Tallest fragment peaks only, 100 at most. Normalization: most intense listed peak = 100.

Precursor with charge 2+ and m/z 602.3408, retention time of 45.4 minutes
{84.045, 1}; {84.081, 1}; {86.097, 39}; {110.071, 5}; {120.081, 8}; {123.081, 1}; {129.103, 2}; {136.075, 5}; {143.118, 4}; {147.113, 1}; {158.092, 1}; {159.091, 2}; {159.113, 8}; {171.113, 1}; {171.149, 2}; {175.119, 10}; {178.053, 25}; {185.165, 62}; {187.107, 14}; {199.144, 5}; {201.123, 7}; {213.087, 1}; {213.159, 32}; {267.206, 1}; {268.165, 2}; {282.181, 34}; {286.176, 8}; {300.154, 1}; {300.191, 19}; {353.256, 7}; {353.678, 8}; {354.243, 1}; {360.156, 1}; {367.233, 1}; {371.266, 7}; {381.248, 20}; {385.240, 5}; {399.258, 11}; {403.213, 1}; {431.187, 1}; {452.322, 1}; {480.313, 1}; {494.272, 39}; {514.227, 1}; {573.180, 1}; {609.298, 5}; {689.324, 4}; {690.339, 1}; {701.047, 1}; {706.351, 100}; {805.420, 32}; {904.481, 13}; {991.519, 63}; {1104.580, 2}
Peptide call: VLSVVPDFATR (near certain)
Chemical formula: C55H90N14O16
Error: +0.9 ppm
Share of listed intensity explained: 88%
Bonds covered: 7 of 10
Protein match: Activator of HSP90 ATPase (RAM_20870, A0A9R0U9B6)
Protein positions: 125-135
Taxon: Amycolatopsis mediterranei
Neutral mass: 1202.667 Da
Peaks accounted for: y1 +R = 175.119, y4 +FAT = 494.272, y5 +D = 609.298, y6 +P = 706.351, y6++ = 353.678, y7 +V = 805.420, y7++ = 403.213, y8 +V = 904.481, y9 +S = 991.519, b2 +VL = 213.159, b3 +S = 300.191, b4 +V = 399.258, y1-NH3 = 158.092, y6-NH3 = 689.324, b3-H2O = 282.181, b4-H2O = 381.248, b5-H2O = 480.313, a2 = 185.165, a4 = 371.266, int SV-CO = 159.113, int VV-CO = 171.149, int SV = 187.107, int VV = 199.144, int LS = 201.123, int PD = 213.087, int SVV-H2O = 268.165, int SVV = 286.176, int PDF = 360.156, immonium L/I = 86.097, immonium F = 120.081

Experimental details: The material is from Amycolatopsis mediterranei S699. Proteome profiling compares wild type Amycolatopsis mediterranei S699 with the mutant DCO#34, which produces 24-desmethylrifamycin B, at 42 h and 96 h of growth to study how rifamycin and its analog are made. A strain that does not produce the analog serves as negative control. Sample details: material: cells. Protein digestion was performed with trypsin. The measurements were made on Q Exactive.